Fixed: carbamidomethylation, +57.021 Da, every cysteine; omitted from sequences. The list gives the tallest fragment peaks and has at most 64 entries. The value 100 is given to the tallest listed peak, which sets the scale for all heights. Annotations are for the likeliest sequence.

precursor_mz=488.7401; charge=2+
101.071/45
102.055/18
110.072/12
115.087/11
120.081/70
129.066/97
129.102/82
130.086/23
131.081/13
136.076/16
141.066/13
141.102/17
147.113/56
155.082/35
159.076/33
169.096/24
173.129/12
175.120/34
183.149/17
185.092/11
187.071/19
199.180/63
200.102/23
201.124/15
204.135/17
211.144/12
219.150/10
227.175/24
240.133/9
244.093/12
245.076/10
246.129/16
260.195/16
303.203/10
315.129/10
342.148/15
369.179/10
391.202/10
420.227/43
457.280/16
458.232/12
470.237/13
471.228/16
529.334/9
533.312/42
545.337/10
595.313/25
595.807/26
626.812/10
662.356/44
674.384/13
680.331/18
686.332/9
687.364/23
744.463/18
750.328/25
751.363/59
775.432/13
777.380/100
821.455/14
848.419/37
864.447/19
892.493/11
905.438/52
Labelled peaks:
| m/z | ion |
|---|---|
| 101.071 | a2 |
| 102.055 | Imm-E |
| 129.066 | b2 |
| 129.102 | y1-H2O |
| 130.086 | y1-NH3 |
| 147.113 | y1 |
| 200.102 | b3 |
| 244.093 | GAD internal |
| 260.195 | y2 |
| 315.129 | b4 |
| 420.227 | y3 |
| 533.312 | y4 |
| 662.356 | y5 |
| 777.380 | y6 |
| 848.419 | y7 |
| 905.438 | y8 |
Proposed peptide: AGADEICIK [99%]
Modifications: only the fixed ones
Elemental formula: C40H69N11O15S
Error: -4.0 ppm
Explained intensity: 43%
Cleavages seen: 8 of 8

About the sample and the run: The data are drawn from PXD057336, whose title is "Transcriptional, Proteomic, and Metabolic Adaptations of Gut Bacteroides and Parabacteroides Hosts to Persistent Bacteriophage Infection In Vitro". The protein sample was treated with trypsin for digestion. Tandem mass spectra were obtained on Orbitrap Exploris 480 by means of HCD fragmentation.